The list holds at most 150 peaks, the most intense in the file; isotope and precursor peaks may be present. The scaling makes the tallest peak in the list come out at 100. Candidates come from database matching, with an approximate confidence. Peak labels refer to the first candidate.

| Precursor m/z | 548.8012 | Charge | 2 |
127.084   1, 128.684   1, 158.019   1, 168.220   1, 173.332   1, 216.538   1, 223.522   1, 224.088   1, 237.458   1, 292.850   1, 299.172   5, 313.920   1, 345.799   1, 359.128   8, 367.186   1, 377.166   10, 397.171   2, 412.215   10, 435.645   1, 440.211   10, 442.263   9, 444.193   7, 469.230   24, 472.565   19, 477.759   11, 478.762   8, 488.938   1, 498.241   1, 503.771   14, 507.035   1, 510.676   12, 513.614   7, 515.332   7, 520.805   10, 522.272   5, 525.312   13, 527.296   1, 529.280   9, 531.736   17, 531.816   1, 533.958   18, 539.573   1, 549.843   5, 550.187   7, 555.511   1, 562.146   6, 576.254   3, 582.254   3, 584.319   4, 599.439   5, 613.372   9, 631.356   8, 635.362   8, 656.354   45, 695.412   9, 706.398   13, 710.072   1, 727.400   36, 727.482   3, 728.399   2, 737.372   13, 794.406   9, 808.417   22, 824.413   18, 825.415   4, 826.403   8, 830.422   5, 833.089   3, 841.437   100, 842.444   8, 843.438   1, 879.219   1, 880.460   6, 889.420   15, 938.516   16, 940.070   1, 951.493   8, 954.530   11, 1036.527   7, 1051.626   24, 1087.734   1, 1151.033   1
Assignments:
299.172 ALN internal
477.759 y9++
525.312 y5+
656.354 y6+
727.400 y7+
728.399 y7+ iso1
824.413 y8-NH3+
825.415 y8-NH3+ iso1
841.437 y8+
842.444 y8+ iso1
954.530 y9+
Candidate: AALNAMGAHIK
Match probability: 99%
Molecular formula: C47H81N15O13S
Cleavages seen: 5 of 10
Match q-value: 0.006
Neutral mass: 1095.588 Da
Stretches of unproven order: G7-K11

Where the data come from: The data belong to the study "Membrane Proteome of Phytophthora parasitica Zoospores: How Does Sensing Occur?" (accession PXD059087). Organism of origin: Phytophthora nicotianae. Sample details: material: zoospore flagella membrane fraction; time: zoospore stage; medium: V8 liquid medium, then 2% water agar for 7 days, zoospores released in water; extract: membrane-enriched (Mem-PER), SDS-PAGE gel band in-gel tryptic digest. Digestion of the proteins employed trypsin. Measured on timsTOF Pro.